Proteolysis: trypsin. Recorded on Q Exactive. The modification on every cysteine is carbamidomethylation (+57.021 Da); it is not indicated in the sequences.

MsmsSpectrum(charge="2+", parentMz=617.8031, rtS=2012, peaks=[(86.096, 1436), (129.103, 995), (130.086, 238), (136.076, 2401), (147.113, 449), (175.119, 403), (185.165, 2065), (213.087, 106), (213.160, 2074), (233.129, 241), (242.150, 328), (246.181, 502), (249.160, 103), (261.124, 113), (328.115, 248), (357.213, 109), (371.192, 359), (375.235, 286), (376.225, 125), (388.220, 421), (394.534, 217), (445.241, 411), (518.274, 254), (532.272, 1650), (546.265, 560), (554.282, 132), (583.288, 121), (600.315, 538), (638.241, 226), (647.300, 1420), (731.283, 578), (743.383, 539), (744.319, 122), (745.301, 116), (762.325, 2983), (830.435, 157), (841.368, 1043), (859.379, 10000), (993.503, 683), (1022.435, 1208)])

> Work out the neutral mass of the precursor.
In daltons, 1233.592, from (m/z − 1.00728) × 2.

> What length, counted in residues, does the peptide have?
12 residues long.

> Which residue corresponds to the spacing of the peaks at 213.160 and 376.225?
The observed gap, 163.065, agrees with the residue mass of tyrosine (Y), 163.063.

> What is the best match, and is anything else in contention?
  VLYPN[Deamidated]DSGPSGK (very high, 99%)

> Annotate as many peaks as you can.
86.10 (immonium L/I), 129.10 (y1-H2O+), 130.09 (y1-NH3+), 136.08 (immonium Y), 147.11 (y1+), 185.17 (a2+), 213.09 (internal PN[Deamidated]), 213.16 (b2+), 233.13 (internal YP-CO), 261.12 (internal YP), 328.12 (internal PN[Deamidated]D), 371.19 (y4-NH3+), 376.23 (b3+), 388.22 (y4+), 445.24 (y5+), 532.27 (y6+), 647.30 (y7+), 744.32 (y8-H2O+), 745.30 (y8-NH3+), 762.33 (y8+), 841.37 (y9-H2O+), 859.38 (y9+), 1022.44 (y10+)

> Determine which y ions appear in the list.
y1, y4, y5, y6, y7, y8, y9 and y10.

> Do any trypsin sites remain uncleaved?
The peptide contains none.

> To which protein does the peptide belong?
Alpha-1,4 glucan phosphorylase (glgP, A0A0B7H314, Treponema phagedenis), residues 265 to 276.

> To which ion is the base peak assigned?
The peak at m/z 859.379 comes from y9+, that is, the last 9 residues (PNDSGPSGK), charge 1+.